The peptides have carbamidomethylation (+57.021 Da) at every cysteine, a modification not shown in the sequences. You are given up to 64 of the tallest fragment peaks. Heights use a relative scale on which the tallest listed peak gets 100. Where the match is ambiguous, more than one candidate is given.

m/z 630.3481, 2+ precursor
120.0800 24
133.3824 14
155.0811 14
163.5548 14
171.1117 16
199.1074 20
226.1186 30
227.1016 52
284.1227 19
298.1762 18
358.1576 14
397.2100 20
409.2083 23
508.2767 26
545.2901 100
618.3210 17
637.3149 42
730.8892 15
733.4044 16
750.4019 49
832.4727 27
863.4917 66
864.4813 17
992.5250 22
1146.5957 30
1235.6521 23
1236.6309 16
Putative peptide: LGPELLEVFDK (confidence 99%)
Chemical formula: C59H94N12O18; Mass error: +0.6 ppm; Matched intensity: 70%; Protein: Probable ATP-dependent RNA helicase DDX55 homolog (ZK512.2, P34640); Protein positions: 17-27; Order not shown by the fragments: F9-K11
Assignments: 120.0800: imm. F, 155.0811: GP internal, 171.1117: b2, 199.1074: PE-CO internal, 227.1016: PE internal, 284.1227: GPE internal, 397.2100: b4, 409.2083: y3, 508.2767: y4, 545.2901: y9++, 637.3149: y5, 750.4019: y6, 863.4917: y7, 992.5250: y8, 1146.5957: y10

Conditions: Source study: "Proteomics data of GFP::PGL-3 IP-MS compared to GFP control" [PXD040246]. The origin of the sample is Caenorhabditis elegans. Recorded for this sample: material: embryos; treatment: heat stress (26 °C); extract: GFP-Trap immunoprecipitation. The proteins were cleaved with trypsin. Instrument and fragmentation method: Orbitrap Exploris 480, HCD.